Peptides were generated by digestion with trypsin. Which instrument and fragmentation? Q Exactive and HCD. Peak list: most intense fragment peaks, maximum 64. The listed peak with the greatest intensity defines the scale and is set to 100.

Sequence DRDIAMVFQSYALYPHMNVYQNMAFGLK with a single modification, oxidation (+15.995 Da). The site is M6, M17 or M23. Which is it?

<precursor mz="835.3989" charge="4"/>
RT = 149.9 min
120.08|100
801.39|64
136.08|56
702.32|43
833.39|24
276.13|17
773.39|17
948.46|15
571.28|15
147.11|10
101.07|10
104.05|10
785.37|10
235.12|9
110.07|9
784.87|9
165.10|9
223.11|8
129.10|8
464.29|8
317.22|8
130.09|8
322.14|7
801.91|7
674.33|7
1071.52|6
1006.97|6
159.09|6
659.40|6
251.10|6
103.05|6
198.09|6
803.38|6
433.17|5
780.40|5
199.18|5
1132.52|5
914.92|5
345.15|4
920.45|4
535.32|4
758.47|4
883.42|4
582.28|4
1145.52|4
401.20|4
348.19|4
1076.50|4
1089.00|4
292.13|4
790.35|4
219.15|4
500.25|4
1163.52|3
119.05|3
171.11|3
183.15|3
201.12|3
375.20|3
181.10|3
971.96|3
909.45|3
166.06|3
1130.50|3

Position of the modification: M17. Written out: DRDIAMVFQSYALYPHM(ox)NVYQNMAFGLK. Modification at M17 explains y7 at 780.40 and y9 at 1071.52; modification at M23 does not. Ion(s) b6 at 702.32, b7 at 801.39 and y14++ at 833.39: match for M17, no match for M6.

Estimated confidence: probable
Peaks accounted for:
- 101.07: immonium Q
- 104.05: immonium M
- 110.07: immonium H
- 120.08: immonium F
- 129.10: y1-H2O
- 130.09: y1-NH3
- 136.08: immonium Y
- 147.11: y1
- 171.11: internal GL
- 223.11: internal SY-CO
- 235.12: internal PH
- 251.10: internal SY
- 276.13: internal FQ
- 292.13: internal YQ
- 317.22: y3
- 322.14: internal SYA
- 348.19: internal YAL
- 375.20: internal VFQ
- 401.20: b7++
- 464.29: y4
- 500.25: b4
- 535.32: y5
- 571.28: b5
- 582.28: b10++
- 674.33: a6
- 702.32: b6
- 773.39: a7
- 780.40: y7
- 784.87: y13++
- 785.37: y13++ M+1
- 801.39: b7
- 833.39: y14++
- 914.92: y15++
- 948.46: b8
- 1006.97: y17++
- 1071.52: y9
- 1076.50: b9
- 1145.52: b10-H2O